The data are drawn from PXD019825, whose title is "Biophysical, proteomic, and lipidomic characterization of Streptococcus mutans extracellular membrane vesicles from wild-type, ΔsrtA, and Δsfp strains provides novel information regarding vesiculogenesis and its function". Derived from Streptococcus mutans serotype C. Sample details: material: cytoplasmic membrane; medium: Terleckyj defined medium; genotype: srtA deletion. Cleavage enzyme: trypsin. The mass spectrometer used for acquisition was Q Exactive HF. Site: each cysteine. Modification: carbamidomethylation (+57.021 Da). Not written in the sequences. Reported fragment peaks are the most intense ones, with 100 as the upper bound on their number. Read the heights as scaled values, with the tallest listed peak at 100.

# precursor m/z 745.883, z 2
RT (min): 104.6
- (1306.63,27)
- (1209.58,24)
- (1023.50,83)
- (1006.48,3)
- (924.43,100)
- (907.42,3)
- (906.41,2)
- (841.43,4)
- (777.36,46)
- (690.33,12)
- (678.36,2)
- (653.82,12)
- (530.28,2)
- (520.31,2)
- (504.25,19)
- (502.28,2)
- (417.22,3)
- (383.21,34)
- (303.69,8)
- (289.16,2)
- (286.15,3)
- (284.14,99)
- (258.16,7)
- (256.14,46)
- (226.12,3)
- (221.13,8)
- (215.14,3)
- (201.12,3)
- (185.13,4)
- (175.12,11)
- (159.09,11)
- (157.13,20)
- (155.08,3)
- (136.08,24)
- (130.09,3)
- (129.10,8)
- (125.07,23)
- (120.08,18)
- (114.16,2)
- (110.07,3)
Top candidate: AIPWVFSWSQNR
Assignment confidence: confident, 99%
Other candidates: -
Molecular formula: C71H99N19O17
Theoretical neutral mass: 1489.7466 Da
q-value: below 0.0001
From protein: Phosphoenolpyruvate carboxylase (ppc, Q8DV10)
Order taken from the database: A1-I2, Q10-N11
Ion assignments:
ion	m/z
immonium F	120.08
a(2)	157.13
immonium W	159.09
y(1)	175.12
b(2)	185.13
internal PW-CO	256.14
internal WV-CO	258.16
internal PW	284.14
internal WV	286.15
internal PWV	383.21
y(3)	417.22
y(4)	504.25
internal PWVF	530.28
y(10) 2+	653.82
y(5)	690.33
y(6)	777.36
y(7)	924.43
y(8)-NH3	1006.48
y(8)	1023.50
y(9)	1209.58
y(10)	1306.63